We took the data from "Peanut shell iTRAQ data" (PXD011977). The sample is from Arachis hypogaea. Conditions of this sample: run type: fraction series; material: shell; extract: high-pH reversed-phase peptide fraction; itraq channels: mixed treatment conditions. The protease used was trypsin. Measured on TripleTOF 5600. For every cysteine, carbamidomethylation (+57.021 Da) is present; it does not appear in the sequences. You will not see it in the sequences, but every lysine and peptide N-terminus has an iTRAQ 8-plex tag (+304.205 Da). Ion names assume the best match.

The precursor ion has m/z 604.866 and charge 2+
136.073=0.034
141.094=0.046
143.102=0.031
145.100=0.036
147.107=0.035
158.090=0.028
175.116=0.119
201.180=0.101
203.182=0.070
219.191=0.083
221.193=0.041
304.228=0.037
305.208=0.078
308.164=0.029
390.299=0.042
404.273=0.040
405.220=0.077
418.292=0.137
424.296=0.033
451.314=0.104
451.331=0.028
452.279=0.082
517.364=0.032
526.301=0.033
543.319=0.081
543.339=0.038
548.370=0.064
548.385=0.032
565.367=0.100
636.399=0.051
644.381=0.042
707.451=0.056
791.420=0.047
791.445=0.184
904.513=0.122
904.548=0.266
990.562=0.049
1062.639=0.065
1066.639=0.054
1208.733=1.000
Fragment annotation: y1 at 175.116, y5 at 543.319, y6 at 644.381, y7 at 791.445, b1 at 418.292, b2 at 565.367, y1-NH3 at 158.090, y5-NH3 at 526.301, a1 at 390.299, precursor at 1208.733
Plausible peptides:
1) LFTPSLAR | 99%
Theoretical neutral mass: 1207.7232 Da
Matched intensity: 49%
Backbone bonds with an ion: 4 of 7
Source protein: monodehydroascorbate reductase (NADH) (Ahy_B03g064228, A0A444ZZ66)
Location: 255-262
Species: Arachis hypogaea
Measured neutral mass: 1207.717 Da
Order not fixed by the main ion series: P4-A7